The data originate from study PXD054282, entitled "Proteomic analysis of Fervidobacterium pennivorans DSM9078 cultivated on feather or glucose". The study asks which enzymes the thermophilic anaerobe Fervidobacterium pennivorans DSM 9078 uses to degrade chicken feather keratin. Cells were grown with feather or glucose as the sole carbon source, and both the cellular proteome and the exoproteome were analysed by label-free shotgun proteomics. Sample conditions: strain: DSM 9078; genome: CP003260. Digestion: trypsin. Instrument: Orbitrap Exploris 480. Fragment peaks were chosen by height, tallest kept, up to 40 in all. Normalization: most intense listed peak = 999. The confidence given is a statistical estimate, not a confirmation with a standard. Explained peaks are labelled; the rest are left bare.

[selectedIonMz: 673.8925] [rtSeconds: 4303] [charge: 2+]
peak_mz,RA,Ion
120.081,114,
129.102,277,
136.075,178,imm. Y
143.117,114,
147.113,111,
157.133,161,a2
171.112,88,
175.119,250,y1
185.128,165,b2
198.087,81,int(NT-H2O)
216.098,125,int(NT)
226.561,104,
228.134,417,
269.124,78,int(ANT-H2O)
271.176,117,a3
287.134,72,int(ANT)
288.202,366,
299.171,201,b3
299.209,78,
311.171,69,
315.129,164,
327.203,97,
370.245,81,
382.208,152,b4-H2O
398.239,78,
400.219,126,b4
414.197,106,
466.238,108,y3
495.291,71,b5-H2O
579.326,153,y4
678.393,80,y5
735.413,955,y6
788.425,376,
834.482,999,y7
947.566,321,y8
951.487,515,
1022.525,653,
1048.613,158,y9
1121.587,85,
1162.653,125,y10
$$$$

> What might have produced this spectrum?
1. LANTLVGVIYQR (high)